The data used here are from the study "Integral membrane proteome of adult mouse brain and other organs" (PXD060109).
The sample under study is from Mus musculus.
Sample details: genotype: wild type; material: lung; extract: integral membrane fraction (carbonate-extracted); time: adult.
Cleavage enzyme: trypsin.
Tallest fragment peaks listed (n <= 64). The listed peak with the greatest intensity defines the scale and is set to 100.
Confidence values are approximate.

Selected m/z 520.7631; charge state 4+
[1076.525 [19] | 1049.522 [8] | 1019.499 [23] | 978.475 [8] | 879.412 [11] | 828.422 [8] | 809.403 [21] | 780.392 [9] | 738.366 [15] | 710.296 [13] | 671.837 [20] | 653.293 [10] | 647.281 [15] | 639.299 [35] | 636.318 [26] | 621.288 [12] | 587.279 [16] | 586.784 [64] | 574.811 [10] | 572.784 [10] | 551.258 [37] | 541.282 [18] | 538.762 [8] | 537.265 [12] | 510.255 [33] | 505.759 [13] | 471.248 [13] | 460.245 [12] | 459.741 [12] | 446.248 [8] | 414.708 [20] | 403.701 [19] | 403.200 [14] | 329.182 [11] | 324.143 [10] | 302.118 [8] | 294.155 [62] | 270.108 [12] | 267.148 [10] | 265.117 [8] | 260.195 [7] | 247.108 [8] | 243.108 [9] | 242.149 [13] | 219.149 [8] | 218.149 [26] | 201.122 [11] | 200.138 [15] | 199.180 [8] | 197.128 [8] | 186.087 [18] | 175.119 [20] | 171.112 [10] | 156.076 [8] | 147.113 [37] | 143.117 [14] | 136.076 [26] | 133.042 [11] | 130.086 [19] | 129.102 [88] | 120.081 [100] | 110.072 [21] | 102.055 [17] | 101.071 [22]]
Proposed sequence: VH[+57.0215]PNSVHIC[+57.0215]AVAVEYEAK
Match confidence: 0.50
Could also be: [+57.0215]-VHPNSVHIC[+57.0215]AVAVEYEAK, 0.25
The site of the modification is ambiguous.
Peaks accounted for (first sequence): y1 at 147.113 | y2 at 218.149 | y4 at 510.255 | y5 at 639.299 | y6 at 738.366 | y7 at 809.403 | b2 at 294.155 | b7++ at 414.708 | b8++ at 471.248 | b10++ at 586.784 | b11++ at 636.318 | b12++ at 671.837 | y1-H2O at 129.102 | y1-NH3 at 130.086 | y2-H2O at 200.138 | y2-NH3 at 201.122 | y3-H2O at 329.182 | y5-H2O at 621.288 | internal AV-CO at 143.117 | internal AV at 171.112 | internal AVA at 242.149 | E immonium at 102.055 | H immonium at 110.072 | C(cam) immonium at 133.042 | Y immonium at 136.076